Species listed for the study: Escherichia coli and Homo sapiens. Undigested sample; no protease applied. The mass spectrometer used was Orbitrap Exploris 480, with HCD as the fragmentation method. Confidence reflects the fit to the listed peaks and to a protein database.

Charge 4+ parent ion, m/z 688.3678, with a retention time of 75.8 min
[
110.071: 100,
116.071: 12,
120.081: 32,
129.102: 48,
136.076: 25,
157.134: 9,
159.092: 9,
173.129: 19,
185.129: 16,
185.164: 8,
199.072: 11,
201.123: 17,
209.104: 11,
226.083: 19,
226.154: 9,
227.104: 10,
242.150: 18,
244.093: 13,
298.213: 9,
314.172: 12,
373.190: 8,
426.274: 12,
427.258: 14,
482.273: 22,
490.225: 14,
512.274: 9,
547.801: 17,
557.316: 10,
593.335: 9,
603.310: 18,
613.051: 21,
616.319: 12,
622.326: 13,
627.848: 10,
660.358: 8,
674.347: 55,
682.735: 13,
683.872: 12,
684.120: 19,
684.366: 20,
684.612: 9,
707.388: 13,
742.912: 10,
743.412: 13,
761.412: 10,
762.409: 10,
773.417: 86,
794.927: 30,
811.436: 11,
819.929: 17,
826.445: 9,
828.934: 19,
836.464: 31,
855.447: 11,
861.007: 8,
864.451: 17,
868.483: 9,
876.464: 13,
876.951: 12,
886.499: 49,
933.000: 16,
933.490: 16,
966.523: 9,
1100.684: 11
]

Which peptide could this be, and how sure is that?
ENPKFRILTEAEIDAHLVALAERD
Confidence: 0.99
Competing matches: none close

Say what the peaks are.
{"490.225": "y_4+", "603.310": "y_5+", "674.347": "y_6+", "773.417": "y_7+", "886.499": "y_8+", "547.801": "y_10++", "876.951": "y_16++", "933.490": "y_17++", "660.358": "y_18+++", "761.412": "y_20+++", "836.464": "y_22+++", "244.093": "b_2+", "616.319": "b_5+", "828.934": "b_14++", "864.451": "b_15++", "622.326": "b_16+++", "226.083": "b_2-H2O+", "868.483": "b_7-NH3+", "762.409": "b_13-H2O++", "819.929": "b_14-H2O++", "855.447": "b_15-H2O++", "683.872": "precursor-H2O++++", "684.120": "precursor-NH3++++", "157.134": "internal AL-CO", "185.129": "internal AL", "209.104": "internal AH", "226.154": "internal PK", "314.172": "internal AEI", "110.071": "immonium H", "120.081": "immonium F", "684.366": "precursor-NH3++++ isotope", "684.612": "precursor-NH3++++ 2nd isotope"}